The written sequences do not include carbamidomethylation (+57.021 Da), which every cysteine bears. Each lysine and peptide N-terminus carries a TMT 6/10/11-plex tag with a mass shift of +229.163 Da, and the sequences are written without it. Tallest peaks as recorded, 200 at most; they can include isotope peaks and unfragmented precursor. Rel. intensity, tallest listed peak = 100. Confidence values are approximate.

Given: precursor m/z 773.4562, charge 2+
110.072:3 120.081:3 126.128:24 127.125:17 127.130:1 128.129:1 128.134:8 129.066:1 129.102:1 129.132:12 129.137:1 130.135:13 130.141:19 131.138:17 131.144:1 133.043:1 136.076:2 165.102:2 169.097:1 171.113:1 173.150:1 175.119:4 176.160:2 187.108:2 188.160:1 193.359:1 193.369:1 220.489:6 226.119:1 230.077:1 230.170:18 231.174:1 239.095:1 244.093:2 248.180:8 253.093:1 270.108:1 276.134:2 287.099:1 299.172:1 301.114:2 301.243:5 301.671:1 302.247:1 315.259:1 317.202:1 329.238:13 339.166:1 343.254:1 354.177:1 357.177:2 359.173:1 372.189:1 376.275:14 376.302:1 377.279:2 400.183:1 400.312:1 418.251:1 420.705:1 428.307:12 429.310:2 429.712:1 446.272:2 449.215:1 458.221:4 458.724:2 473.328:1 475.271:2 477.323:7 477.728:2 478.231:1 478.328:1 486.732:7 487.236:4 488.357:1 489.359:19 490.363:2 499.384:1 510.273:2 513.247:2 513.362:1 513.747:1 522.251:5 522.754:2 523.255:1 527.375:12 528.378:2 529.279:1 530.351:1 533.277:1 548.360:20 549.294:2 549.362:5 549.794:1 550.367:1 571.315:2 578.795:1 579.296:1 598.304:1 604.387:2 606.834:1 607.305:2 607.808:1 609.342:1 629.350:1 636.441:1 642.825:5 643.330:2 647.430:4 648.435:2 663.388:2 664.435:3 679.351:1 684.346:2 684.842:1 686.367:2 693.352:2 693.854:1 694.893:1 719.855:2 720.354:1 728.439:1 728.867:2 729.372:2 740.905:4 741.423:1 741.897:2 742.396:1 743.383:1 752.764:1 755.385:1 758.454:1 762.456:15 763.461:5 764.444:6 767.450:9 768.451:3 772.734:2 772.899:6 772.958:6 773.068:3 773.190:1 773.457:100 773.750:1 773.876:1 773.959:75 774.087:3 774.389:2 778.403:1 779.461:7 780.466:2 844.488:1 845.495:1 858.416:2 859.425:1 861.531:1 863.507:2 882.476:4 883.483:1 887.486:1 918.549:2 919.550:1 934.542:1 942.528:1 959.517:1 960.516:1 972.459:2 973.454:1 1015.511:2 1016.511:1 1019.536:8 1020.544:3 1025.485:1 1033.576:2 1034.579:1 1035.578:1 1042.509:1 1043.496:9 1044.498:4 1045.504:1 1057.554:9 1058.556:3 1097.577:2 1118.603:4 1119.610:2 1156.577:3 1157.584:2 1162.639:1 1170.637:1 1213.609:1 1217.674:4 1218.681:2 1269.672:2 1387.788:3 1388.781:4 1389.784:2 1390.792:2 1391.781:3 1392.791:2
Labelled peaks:
376.275: y1 +K
489.359: y2 +I
604.387: y3 +D
767.450: y4 +Y
882.476: y5 +D
1019.536: y6 +H
510.273: y6 2+
1118.603: y7 +V
1217.674: y8 +V
609.342: y8 2+
329.238: b1 +V
428.307: b2 +V
527.375: b3 +V
664.435: b4 +H
779.461: b5 +D
942.528: b6 +Y
1057.554: b7 +D
529.279: b7 2+
1170.637: b8 +I
301.243: a1
400.312: a2
499.384: a3
636.441: a4
764.444: prec-H2O 2+
773.457: prec 2+
110.072: Imm-H
136.076: Imm-Y
230.170: whole tag
126.128: reporter ion
127.125: reporter ion
127.130: reporter ion
128.129: reporter ion
128.134: reporter ion
129.132: reporter ion
129.137: reporter ion
130.135: reporter ion
130.141: reporter ion
131.138: reporter ion
131.144: reporter ion
231.174: whole tag iso1
302.247: a1 iso1
377.279: y1 iso1
429.310: b2 iso1
490.363: y2 iso1
528.378: b3 iso1
768.451: y4 iso1
773.959: prec 2+ iso1
780.466: b5 iso1
883.483: y5 iso1
1020.544: y6 iso1
1058.556: b7 iso1
1119.610: y7 iso1
1218.681: y8 iso1
Best candidate: VVVHDYDIK (almost certain)
Mods: only the fixed ones
Calculated monoisotopic mass: 1544.8968 Da
Matched intensity: 61%
Backbone bonds with an ion: 8 of 8
Precursor neutral mass: 1544.898 Da
Order not shown by the fragments: none

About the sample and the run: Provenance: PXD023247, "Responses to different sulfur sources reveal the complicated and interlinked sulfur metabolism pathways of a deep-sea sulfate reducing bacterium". The sample comes from Oceanidesulfovibrio marinus. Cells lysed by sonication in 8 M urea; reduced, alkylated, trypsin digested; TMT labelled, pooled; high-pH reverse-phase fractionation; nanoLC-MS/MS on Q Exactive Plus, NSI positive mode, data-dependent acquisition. Enzymatic digestion was performed using trypsin. Fragmentation: HCD; instrument: Q Exactive Plus.